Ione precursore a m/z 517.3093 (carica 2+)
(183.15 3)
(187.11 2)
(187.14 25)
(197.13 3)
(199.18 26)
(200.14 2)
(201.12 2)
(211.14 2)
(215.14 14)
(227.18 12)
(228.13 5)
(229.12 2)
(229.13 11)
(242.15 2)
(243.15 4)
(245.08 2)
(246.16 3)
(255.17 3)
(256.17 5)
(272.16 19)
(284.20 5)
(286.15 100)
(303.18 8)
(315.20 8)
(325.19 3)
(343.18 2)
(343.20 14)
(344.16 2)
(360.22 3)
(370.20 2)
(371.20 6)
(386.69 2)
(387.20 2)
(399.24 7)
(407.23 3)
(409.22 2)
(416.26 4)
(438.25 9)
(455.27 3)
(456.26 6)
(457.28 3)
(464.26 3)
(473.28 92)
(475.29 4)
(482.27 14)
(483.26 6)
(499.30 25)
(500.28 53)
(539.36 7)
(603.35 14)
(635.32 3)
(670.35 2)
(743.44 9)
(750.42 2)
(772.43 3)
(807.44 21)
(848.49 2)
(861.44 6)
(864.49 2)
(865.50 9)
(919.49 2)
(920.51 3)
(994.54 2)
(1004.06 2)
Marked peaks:
407.23 → y3
603.35 → y5
750.42 → y6
807.44 → y7
227.18 → b2
284.20 → b3
539.36 → y5-64
743.44 → y7-64
199.18 → a2
Proposed peptides:
#1 LIGFPVM[Oxidation]IK (good, 90%)
Calculated mass: 1032.6042 Da; Matched intensity: 16%; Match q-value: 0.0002; Neutral mass: 1032.604 Da; Residues whose order the peaks leave open: P5-V6, M7-K9

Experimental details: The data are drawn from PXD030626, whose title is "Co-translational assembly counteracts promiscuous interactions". The sample under study is from Saccharomyces cerevisiae. Conditions of this sample: material: affinity pull-down eluate. Peptides were produced with trypsin as the protease. These spectra were measured on Orbitrap Fusion Lumos. Note that fragments of known charge are reported as if singly charged.